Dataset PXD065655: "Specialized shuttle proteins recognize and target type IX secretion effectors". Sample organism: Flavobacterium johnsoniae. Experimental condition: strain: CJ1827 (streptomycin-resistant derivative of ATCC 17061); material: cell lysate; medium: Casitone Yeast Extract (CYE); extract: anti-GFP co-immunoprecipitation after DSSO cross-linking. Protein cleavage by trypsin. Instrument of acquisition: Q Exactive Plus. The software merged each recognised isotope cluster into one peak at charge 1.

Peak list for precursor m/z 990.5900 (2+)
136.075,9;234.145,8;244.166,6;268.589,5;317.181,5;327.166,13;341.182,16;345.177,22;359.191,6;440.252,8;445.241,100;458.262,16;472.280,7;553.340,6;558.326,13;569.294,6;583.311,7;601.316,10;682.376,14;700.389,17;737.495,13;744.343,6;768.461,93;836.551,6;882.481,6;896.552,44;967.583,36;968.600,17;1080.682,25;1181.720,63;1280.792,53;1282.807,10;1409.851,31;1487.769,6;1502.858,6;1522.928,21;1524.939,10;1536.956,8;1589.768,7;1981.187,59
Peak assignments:
* 445.24 = y4
* 768.46 = y7
* 1181.72 = y11
* 1280.79 = y12
* 896.55 = y8
* 967.58 = y9
* 1409.85 = y13
* 1080.68 = y10
* 345.18 = b4
* 1522.93 = y14
* 700.39 = b7
* 458.26 = b5
* 682.38 = b7-H2O
* 558.33 = y5
* 327.17 = b4-H2O
* 440.25 = b5-H2O
* 234.15 = y2
* 882.48 = b9-H2O
* 553.34 = b6-H2O
* 359.19 = int. SGTI
* 317.18 = a4
Possible identities:
#1 VSGTILEVTLAKPILPNSK [99%]
Calculated mass: 1979.1667 Da
Error: -0.6 ppm
Explained intensity: 74%
Bonds covered: 12 of 18
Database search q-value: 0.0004
Observed mass: 1979.165 Da
Order not fixed by the main ion series: V1-T4, P13-I14, P16-N17, S18-K19